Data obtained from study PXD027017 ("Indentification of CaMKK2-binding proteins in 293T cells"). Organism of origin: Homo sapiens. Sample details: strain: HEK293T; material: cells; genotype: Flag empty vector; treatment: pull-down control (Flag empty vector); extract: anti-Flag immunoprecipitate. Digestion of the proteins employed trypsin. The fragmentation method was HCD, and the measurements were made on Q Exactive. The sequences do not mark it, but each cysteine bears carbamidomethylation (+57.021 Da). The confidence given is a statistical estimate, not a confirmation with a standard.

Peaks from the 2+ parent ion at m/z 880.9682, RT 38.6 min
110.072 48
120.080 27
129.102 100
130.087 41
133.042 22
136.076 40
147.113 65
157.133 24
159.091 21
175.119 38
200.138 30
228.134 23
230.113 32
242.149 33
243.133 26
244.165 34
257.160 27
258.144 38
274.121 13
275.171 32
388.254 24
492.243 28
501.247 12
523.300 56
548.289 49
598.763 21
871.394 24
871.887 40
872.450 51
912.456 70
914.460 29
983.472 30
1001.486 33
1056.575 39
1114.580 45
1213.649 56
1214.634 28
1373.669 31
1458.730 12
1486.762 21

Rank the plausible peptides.
RSEVLAEESIVCLQK
Certainty: 99%

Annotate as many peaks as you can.
147.113 (y1) | 275.171 (y2) | 388.254 (y3) | 548.289 (y4) | 914.460 (b8) | 1001.486 (b9) | 501.247 (b9++) | 1114.580 (b10) | 1213.649 (b11) | 1373.669 (b12) | 1486.762 (b13) | 129.102 (y1-H2O) | 130.087 (y1-NH3) | 257.160 (y2-H2O) | 258.144 (y2-NH3) | 983.472 (b9-H2O) | 492.243 (b9-H2O++) | 872.450 (parent-NH3++) | 242.149 (LQ internal) | 274.121 (CL internal) | 133.042 (Imm-C(cam))

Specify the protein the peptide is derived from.
Protein regulator of cytokinesis 1 (PRC1, O43663), residues 3 to 17.

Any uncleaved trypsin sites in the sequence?
1; cleavage was missed after R1.